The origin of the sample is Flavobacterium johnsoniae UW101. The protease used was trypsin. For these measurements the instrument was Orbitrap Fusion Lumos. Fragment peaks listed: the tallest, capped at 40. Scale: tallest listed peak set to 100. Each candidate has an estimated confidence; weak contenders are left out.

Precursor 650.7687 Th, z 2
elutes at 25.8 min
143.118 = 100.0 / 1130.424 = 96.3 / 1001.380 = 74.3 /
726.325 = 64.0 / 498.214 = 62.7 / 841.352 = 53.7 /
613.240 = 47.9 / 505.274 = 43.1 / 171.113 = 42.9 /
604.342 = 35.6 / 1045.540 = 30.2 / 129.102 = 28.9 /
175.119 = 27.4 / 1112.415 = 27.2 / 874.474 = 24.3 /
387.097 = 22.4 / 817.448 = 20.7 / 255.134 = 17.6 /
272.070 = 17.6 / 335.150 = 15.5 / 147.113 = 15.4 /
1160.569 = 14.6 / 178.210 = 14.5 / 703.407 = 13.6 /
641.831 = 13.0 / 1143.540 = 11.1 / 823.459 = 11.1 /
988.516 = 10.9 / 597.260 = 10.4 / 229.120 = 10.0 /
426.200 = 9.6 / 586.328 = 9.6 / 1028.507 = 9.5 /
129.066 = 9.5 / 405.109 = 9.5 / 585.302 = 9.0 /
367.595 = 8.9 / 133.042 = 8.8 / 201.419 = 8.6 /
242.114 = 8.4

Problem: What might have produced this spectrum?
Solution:
  AVEC[Carbamidomethyl]DLDYC[Carbamidomethyl]R 99%

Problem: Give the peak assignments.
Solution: 143.118 [a2]; 1130.424 [y8]; 1001.380 [y7]; 726.325 [y5]; 498.214 [y3]; 841.352 [y6]; 613.240 [y4]; 171.113 [b2]; 175.119 [y1]; 1112.415 [y8-H2O]; 387.097 [internal EC[Carbamidomethyl]D-H2O]; 335.150 [y2]; 229.120 [internal VE]; 405.109 [internal EC[Carbamidomethyl]D]; 133.042 [immonium C(cam)]

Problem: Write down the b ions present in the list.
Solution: b2.